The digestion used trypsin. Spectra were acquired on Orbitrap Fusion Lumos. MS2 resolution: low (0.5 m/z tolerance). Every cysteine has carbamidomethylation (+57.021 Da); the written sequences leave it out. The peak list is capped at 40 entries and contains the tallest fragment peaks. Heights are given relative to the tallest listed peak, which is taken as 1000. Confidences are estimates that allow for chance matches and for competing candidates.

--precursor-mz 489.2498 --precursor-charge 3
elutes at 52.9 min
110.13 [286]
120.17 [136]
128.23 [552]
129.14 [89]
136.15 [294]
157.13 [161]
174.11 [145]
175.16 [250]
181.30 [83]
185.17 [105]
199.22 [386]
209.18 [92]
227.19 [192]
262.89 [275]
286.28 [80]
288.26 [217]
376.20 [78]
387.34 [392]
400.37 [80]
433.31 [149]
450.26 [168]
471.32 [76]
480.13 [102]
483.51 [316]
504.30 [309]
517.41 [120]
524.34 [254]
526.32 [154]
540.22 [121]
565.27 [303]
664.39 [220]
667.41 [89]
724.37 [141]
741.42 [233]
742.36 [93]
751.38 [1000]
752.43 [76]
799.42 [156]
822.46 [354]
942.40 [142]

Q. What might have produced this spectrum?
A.
- RFEAYGW[Dioxidation]HVIR 0.90

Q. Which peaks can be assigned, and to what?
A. imm. H = 110.13; imm. F = 120.17; imm. Y = 136.15; y1-H2O = 157.13; y1 = 175.16; y4^2 = 262.89; b2-H2O = 286.28; y2 = 288.26; y3 = 387.34; y6^2 = 400.37; b3 = 433.31; precursor-H2O^3 = 483.51; b4 = 504.30; y8^2 = 517.41; y4 = 524.34; b8^2 = 540.22; b5 = 667.41; b6 = 724.37; y6 = 799.42; b7 = 942.40

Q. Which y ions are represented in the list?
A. y1, y2, y3, y4, y6 and y8.